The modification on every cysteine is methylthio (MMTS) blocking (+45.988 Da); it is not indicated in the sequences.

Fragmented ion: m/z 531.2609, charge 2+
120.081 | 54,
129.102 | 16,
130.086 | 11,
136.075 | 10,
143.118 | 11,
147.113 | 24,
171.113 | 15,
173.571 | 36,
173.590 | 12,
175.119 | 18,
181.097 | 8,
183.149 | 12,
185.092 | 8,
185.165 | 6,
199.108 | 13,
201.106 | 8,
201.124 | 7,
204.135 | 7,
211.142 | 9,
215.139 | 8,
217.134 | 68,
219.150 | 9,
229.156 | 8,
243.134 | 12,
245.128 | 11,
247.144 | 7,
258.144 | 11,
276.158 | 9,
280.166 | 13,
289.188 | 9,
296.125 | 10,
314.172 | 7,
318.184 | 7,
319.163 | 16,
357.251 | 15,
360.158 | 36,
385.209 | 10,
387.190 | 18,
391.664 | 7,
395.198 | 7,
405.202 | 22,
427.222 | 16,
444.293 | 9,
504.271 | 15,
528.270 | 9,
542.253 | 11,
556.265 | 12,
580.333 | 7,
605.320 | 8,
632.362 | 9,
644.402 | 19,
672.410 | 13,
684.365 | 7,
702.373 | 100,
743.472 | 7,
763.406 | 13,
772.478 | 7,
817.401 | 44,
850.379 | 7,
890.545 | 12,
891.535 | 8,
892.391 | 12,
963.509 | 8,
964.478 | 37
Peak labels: {"120.081": "immonium F", "129.102": "y1-H2O", "130.086": "y1-NH3", "147.113": "y1", "171.113": "internal-PT-CO", "181.097": "internal-PT-H2O", "199.108": "internal-PT", "201.124": "internal-TV", "217.134": "a2", "245.128": "b2", "258.144": "y2-H2O", "276.158": "y2", "360.158": "b3", "387.190": "y3-H2O", "405.202": "y3", "427.222": "internal-PTVE", "504.271": "y4", "556.265": "internal-PTVEE", "605.320": "y5", "684.365": "y6-H2O", "702.373": "y6", "817.401": "y7", "964.478": "y8"}
Leading candidate: PFDPTVEEK
Reliability: 0.99
Chemical formula: C48H72N10O17
Mass error: -0.4 ppm
Matched intensity: 56%
Cleavages seen: 8 of 8
Taxon: Mus musculus
Observed mass: 1060.507 Da
Termini: one end was not made by the enzyme
Order not shown by the fragments: none

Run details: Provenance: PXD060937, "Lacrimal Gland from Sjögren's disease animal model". Sample origin: Mus musculus. The sample: material: lacrimal gland; strain: NOR/LtJ (NOD-derived); health: Sjögren's disease model (dry eye); time: 38 weeks of age; extract: urea lysate, S-Trap tryptic digest. Enzyme used for proteolysis: trypsin. The spectra come from Orbitrap Fusion ETD, and fragmentation was by HCD.